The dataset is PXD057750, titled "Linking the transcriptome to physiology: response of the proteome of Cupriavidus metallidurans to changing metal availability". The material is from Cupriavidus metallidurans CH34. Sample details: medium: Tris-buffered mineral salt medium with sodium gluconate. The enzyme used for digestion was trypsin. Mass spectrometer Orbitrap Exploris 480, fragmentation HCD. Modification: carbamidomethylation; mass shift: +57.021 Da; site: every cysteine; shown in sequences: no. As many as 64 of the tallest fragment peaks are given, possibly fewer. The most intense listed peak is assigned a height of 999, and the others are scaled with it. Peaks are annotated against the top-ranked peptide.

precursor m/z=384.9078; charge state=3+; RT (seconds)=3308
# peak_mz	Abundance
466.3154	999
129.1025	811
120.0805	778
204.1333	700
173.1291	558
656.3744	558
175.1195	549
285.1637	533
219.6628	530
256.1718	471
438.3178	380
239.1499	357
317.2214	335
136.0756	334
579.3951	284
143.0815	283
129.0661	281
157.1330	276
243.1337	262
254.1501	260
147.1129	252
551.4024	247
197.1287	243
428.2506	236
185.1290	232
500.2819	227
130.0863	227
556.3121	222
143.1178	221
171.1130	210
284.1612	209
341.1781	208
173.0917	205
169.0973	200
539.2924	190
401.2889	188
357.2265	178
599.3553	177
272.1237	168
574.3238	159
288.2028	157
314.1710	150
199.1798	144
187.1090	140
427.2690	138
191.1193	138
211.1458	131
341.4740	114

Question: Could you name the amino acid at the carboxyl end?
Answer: Residue: lysine (K).

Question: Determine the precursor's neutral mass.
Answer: That works out to 1151.702 Da: (m/z − 1.00728) × 3.

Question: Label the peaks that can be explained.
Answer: 147.1129 -> y1, 204.1333 -> y2, 317.2214 -> y3, 574.3238 -> y5, 256.1718 -> b2, 466.3154 -> b4, 579.3951 -> b5, 129.1025 -> y1-H2O, 130.0863 -> y1-NH3, 187.1090 -> y2-NH3, 427.2690 -> y4-H2O, 428.2506 -> y4-NH3, 556.3121 -> y5-H2O, 239.1499 -> b2-NH3, 120.0805 -> b2-NH3^2+, 438.3178 -> a4, 551.4024 -> a5

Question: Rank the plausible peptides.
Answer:
  VRPLLEQIGK (confidence 99%)

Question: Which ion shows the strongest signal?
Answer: m/z 466.3154 represents b4, namely the first 4 residues (VRPL), charge 1+.

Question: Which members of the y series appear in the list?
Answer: y1, y2, y3 and y5.